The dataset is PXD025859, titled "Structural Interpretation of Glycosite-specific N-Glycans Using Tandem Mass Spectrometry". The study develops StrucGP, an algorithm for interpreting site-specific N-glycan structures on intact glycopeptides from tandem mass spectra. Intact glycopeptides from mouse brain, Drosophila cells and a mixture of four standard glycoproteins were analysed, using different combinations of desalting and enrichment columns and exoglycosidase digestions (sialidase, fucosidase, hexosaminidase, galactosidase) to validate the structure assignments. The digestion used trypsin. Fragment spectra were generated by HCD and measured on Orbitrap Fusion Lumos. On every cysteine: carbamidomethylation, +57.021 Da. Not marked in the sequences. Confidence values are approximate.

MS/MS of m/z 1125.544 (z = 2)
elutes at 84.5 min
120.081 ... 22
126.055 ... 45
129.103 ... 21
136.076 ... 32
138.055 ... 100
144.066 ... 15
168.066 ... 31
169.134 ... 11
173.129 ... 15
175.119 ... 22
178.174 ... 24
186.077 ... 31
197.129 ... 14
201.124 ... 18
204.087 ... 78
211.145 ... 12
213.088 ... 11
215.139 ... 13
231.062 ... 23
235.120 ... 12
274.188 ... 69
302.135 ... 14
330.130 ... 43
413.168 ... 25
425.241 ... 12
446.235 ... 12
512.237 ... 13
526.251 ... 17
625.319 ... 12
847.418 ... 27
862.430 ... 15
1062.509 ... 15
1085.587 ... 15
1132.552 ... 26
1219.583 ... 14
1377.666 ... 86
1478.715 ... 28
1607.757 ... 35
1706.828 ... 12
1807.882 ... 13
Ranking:
#1 N(deam)DVITVQ(deam)TPAFAESVTEGDVR [good]
Bonds covered: 12 of 20
Order not fixed by the main ion series: N1-D2, P9-F11, A12-E13, S14-E17, G18-D19
Fragment matches: 175.119 [y(1)], 274.188 [y(2)], 446.235 [y(4)], 862.430 [y(8)], 1062.509 [y(10)], 1377.666 [y(13)], 1478.715 [y(14)], 1607.757 [y(15)], 1706.828 [y(16)], 1807.882 [y(17)], 231.062 [b(2)], 330.130 [b(3)], 526.251 [b(5)-H2O], 625.319 [b(6)-H2O], 302.135 [a(3)], 173.129 [int TV-CO], 197.129 [int IT-H2O], 201.124 [int TV], 215.139 [int IT], 120.081 [imm(F)]